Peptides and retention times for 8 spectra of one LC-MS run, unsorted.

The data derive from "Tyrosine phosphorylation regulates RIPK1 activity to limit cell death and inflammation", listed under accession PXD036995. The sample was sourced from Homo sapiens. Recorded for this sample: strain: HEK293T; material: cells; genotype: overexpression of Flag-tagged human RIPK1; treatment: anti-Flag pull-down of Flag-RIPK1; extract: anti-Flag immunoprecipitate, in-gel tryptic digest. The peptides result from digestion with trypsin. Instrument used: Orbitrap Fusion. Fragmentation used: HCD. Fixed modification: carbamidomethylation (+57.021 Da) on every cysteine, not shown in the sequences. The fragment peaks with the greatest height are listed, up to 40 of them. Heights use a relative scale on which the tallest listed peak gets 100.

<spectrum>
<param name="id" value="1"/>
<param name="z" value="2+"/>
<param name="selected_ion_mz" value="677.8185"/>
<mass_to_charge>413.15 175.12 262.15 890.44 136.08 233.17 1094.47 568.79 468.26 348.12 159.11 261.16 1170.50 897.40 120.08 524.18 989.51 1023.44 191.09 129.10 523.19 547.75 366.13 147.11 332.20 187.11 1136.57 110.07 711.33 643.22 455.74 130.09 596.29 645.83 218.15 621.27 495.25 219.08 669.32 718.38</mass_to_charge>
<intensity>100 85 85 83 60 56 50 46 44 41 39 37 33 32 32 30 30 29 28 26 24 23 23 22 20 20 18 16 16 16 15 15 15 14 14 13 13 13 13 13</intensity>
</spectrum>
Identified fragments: 147.11 = y1 +K | 468.26 = y4 +PSH | 1023.44 = y8 | 1094.47 = y9 +A | 547.75 = y9^2+ | 261.16 = b2 +LF | 332.20 = b3 +A | 621.27 = b5 +CE | 129.10 = y1-H2O | 130.09 = y1-NH3 | 233.17 = a2 | 110.07 = H immonium | 120.08 = F immonium
Sequences that fit:
- LFACEEHPSHK, 0.99
Recorded at 28.5 min

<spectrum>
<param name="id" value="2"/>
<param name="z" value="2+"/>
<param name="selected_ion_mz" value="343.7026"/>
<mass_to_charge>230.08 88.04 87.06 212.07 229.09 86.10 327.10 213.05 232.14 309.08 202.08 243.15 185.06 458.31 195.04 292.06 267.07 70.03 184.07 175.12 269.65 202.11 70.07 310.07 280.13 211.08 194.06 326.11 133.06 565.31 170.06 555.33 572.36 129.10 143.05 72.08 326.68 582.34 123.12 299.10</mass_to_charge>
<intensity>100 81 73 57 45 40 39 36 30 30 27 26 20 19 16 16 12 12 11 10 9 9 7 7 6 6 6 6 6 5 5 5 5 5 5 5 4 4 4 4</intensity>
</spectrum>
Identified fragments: 175.12 = y1 +R | 232.14 = y2 +G | 458.31 = y4 +LL | 572.36 = y6 +GG | 229.09 = b3 +NGG | 555.33 = y6-NH3 | 211.08 = b3-H2O | 212.07 = b3-NH3 | 87.06 = a1 | 86.10 = L/I immonium
Sequences that fit:
- NGGLLGR, 0.95
Recorded at 34.4 min

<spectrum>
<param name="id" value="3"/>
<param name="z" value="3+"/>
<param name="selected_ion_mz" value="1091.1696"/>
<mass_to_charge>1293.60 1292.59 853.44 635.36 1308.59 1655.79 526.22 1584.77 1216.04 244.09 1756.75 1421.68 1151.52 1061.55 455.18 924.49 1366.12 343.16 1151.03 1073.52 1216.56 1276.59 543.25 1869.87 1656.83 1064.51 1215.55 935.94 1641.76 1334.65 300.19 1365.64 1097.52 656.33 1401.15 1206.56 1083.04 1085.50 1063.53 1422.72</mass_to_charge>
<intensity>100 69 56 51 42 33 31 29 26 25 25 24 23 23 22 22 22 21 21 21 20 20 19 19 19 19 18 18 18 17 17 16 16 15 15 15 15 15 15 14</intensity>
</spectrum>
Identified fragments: 853.44 = y7 | 924.49 = y8 +A | 1061.55 = y9 +H | 1334.65 = y12 +ASD | 1641.76 = y14 +CF | 1756.75 = y15 +D | 1869.87 = y16 +I | 1151.03 = y20^2+ | 1215.55 = y21^2+ +E | 1308.59 = y22^2+ +W | 244.09 = b2 +QD | 343.16 = b3 +V | 543.25 = b5 +EA | 656.33 = b6 +L | 1085.50 = b9 +WEN | 1206.56 = y21-H2O^2+ | 1276.59 = y22-CH4SO^2+ | 455.18 = b4-NH3 | 526.22 = b5-NH3
Sequences that fit:
- QDVEALWENM[Oxidation]AVIDCFASDHAPHTLEEK, 0.99
Recorded at 78.7 min

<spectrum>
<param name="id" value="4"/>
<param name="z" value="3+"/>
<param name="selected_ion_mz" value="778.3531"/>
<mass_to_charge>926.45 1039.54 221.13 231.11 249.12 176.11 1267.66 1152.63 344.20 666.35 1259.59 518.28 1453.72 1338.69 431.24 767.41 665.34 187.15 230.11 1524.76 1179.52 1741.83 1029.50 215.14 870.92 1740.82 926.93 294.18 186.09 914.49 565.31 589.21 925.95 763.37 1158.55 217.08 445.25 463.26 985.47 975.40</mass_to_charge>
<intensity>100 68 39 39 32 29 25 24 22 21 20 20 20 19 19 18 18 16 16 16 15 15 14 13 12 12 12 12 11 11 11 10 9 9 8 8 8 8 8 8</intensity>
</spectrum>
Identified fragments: 565.31 = y4 | 666.35 = y5 +T | 767.41 = y6 +T | 914.49 = y7 +F | 1029.50 = y8 +D | 1158.55 = y9 +E | 1259.59 = y10 +T | 186.09 = b2 +NA | 975.40 = b8 | 926.45 = y15-H2O^2+ | 926.93 = y15-NH3^2+
Sequences that fit:
- NADYFSNYVTEDFTTYINR, 0.99
Probable second peptide in the scan: FTLTQSEADADILFNFSHFK (3+, m/z 777.72): 249.12 = b2 | 294.18 = y2 | 431.24 = y3 | 463.26 = b4 | 518.28 = y4 | 665.34 = y5 | 1039.54 = y8 | 1152.63 = y9 | 1179.52 = b11 | 1267.66 = y10 | 1338.69 = y11 | 1453.72 = y12 | 1524.76 = y13
Recorded at 94.6 min

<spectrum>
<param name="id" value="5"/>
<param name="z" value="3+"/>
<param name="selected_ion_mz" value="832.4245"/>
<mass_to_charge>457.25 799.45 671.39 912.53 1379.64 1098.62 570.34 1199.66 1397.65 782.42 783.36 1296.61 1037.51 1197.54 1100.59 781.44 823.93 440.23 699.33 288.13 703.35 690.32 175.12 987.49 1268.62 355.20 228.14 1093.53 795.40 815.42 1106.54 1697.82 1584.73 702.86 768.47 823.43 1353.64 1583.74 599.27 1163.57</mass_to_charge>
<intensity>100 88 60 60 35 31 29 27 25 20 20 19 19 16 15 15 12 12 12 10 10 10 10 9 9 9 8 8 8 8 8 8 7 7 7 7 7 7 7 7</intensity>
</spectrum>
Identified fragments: 175.12 = y1 +R | 457.25 = y4 +PQG | 570.34 = y5 +L | 671.39 = y6 +T | 799.45 = y7 +Q | 912.53 = y8 +L | 1098.62 = y9 +W | 1199.66 = y10 +T | 795.40 = b8 | 1037.51 = b11 +GGQ | 1197.54 = b12 +C | 599.27 = b12^2+ | 1296.61 = b13 +V | 1397.65 = b14 +T | 699.33 = b14^2+ | 1583.74 = b15 +W | 440.23 = y4-NH3 | 781.44 = y7-H2O | 782.42 = y7-NH3 | 355.20 = b4-H2O | 1379.64 = b14-H2O | 690.32 = b14-H2O^2+ | 783.36 = b15-H2O^2+ | 288.13 = internal-TW | 1584.73 = b15 M+1
Sequences that fit:
- AVTTLDGHGGQCVTWLQTLPQGR, 0.99
Recorded at 65.2 min

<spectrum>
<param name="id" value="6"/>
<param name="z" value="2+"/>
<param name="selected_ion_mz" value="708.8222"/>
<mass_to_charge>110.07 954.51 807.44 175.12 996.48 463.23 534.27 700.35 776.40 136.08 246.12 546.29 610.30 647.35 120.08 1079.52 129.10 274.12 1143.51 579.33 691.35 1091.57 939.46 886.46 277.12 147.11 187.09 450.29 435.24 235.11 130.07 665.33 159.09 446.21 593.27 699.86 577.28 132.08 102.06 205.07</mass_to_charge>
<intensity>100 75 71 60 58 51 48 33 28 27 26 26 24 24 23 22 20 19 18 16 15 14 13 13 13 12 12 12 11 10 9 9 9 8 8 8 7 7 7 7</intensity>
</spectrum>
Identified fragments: 175.12 = y1 +R | 534.27 = y4 +PFD | 647.35 = y5 +L | 776.40 = y6 +E | 939.46 = y7 +Y | 996.48 = y8 +G | 1143.51 = y9 +M[Oxidation] | 274.12 = b2 +SW | 1079.52 = y9-CH4SO | 246.12 = a2 | 102.06 = E immonium | 120.08 = F immonium | 136.08 = Y immonium | 159.09 = W immonium
Sequences that fit:
- SWM[Oxidation]GYELPFDR, 0.99
Recorded at 74.4 min

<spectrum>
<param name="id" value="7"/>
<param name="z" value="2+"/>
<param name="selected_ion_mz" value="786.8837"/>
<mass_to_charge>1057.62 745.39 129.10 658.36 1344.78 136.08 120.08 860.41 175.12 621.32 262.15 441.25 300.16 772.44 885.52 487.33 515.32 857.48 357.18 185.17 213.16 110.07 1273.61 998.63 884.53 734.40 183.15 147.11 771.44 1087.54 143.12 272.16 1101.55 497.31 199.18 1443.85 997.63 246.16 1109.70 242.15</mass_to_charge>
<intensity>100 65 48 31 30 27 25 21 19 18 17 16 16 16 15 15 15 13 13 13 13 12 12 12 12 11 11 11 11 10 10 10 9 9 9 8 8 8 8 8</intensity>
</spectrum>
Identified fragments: 175.12 = y1 +R | 262.15 = y2 +S | 745.39 = y7 | 860.41 = y8 +D | 1087.54 = y10 +NL | 1273.61 = y12 +GE | 300.16 = b3 +[Acetyl]-SGL | 357.18 = b4 +G | 272.16 = a3
Sequences that fit:
- [Acetyl]-SGLGENLDPLASDSR, 0.99
Recorded at 82.5 min

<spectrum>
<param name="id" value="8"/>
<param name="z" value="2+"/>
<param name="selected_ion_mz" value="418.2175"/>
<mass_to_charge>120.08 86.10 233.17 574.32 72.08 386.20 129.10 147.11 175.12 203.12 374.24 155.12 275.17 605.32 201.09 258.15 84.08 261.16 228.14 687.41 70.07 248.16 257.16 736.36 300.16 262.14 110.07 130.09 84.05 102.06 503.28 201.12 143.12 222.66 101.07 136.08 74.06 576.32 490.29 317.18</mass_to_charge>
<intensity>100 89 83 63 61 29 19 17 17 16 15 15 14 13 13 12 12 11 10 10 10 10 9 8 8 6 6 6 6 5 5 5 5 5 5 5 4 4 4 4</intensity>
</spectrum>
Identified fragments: 147.11 = y1 +K | 248.16 = y2 +T | 490.29 = y4 +LE | 605.32 = y5 +D | 736.36 = y6 +M | 129.10 = y1-H2O | 130.09 = y1-NH3 | 203.12 = a2 | 72.08 = V immonium | 74.06 = T immonium | 84.05 = E-H2O immonium | 84.08 = K-NH3 immonium | 86.10 = L/I immonium | 102.06 = E immonium
Sequences that fit:
- VMDLETK, 0.99
Recorded at 32.4 min